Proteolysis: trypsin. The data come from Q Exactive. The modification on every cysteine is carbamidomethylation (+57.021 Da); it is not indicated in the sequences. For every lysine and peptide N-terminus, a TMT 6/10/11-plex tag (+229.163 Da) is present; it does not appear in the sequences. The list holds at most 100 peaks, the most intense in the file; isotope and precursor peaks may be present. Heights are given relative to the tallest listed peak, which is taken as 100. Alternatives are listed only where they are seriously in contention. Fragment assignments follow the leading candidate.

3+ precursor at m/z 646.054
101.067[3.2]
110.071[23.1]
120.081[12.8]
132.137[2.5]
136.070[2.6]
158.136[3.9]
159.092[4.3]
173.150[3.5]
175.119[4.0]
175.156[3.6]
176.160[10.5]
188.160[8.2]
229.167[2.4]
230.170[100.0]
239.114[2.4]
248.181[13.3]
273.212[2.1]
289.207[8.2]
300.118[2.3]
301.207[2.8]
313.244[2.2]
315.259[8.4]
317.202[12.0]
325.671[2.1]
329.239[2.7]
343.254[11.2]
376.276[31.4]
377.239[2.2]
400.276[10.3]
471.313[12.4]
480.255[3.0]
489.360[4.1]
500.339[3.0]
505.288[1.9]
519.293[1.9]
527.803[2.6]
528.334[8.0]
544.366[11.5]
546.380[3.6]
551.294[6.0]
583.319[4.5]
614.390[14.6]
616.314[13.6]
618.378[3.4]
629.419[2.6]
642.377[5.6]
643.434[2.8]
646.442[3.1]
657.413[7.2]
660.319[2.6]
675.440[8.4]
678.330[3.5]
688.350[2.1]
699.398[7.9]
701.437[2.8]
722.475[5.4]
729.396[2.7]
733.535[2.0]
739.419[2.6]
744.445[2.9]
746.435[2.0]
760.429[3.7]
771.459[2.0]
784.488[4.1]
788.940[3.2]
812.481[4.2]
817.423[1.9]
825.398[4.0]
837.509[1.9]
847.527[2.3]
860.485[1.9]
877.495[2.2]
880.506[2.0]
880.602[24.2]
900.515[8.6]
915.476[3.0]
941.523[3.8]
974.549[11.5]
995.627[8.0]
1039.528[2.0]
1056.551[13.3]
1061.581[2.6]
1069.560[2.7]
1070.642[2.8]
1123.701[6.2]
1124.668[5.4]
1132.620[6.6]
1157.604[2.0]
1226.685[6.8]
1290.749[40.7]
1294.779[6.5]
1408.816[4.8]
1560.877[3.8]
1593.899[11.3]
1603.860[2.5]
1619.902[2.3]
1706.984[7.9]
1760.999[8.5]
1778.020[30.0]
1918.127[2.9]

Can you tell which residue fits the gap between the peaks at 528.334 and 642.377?
Observed difference: 114.043. Matching residue: asparagine (N). Residue mass: 114.043.

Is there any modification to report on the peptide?
No reportable modification.

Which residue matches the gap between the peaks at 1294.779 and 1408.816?
Spacing 114.037 -> asparagine (N), residue mass 114.043.

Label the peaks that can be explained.
immonium F 120.081; whole tag 230.170; a1 315.259; b1 343.254; y1 376.276; b2 400.276; a3 500.339; b3 528.334; b4 642.377; b5 699.398; y2 733.535; y9-NH3²⁺ 760.429; a6 784.488; y10-NH3²⁺ 788.940; b6 812.481; y3 880.602; b7 941.523; y4 995.627; b8-NH3 1039.528; b8 1056.551; y5 1124.668; y7 1294.779; y8 1408.816; b10 1560.877; y10 1593.899

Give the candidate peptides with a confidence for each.
LGQNGIEDFKK - 99%

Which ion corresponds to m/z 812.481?
For m/z 812.481, the assignment is b6: the first 6 residues (LGQNGI), charge 1+.

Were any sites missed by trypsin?
The count is 1, after K10.